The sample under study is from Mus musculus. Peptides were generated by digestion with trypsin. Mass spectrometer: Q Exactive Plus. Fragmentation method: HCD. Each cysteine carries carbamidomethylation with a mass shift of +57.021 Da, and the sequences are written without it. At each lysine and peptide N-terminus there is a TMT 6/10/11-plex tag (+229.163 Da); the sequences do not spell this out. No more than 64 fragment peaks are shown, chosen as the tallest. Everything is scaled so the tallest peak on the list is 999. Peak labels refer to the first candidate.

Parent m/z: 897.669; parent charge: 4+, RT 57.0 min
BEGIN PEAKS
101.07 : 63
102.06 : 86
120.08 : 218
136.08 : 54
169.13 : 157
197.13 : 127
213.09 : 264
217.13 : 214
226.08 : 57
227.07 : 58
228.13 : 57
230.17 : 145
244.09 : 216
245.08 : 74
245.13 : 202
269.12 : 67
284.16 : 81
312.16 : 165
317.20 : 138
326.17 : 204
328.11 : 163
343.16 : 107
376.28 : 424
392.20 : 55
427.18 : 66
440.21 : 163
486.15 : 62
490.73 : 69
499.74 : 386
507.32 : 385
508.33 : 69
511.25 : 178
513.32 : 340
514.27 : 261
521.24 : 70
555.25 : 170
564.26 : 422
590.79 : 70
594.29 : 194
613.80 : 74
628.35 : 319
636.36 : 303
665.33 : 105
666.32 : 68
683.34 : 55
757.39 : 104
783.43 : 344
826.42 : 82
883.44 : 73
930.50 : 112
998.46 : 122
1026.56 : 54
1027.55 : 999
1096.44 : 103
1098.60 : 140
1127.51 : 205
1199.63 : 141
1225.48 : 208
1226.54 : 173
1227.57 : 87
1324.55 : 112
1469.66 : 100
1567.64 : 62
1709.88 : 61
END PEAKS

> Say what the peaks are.
376.28 [y1+ +K] | 507.32 [y2+ +M] | 636.36 [y3+ +E] | 783.43 [y4+ +F] | 930.50 [y5+ +F] | 1027.55 [y6+ +P] | 1098.60 [y7+ +A] | 1199.63 [y8+ +T] | 1709.88 [y13+] | 317.20 [b1+ +S] | 513.32 [b3+ +PV] | 628.35 [b4+ +D] | 757.39 [b5+ +E] | 1096.44 [b8+ +S[+79.9663]GD] | 1225.48 [b9+ +E] | 1324.55 [b10+ +V] | 1567.64 [b12+ +QD] | 826.42 [b6-H3PO4+] | 883.44 [b7-H3PO4+] | 998.46 [b8-H3PO4+] | 1127.51 [b9-H3PO4+] | 1469.66 [b12-H3PO4+] | 169.13 [int PV-CO] | 197.13 [int PV] | 213.09 [int DP] | 217.13 [int PF-CO] | 227.07 [int DE-H2O] | 228.13 [int VQ] | 244.09 [int QD] | 245.08 [int DE] | 245.13 [int PF] | 312.16 [int PVD] | 326.17 [int PVE] | 328.11 [int DPD] | 343.16 [int VQD] | 392.20 [int PFF] | 427.18 [int DPDV] | 440.21 [int VQDP] | 511.25 [int PVENA] | 521.24 [int PFFE] | 101.07 [Q immonium] | 102.06 [E immonium] | 120.08 [F immonium] | 230.17 [tag ion]

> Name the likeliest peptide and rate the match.
SPVDES[+79.9663]GDEVQDPDVPVENATAPFFEMK
Reliability: 99%

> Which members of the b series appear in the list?
b1, b3, b4, b5, b8, b9, b10 and b12.

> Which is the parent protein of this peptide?
Palladin (Palld, Q9ET54), residues 1004 to 1031; the same sequence is also encoded elsewhere (other genes: 1).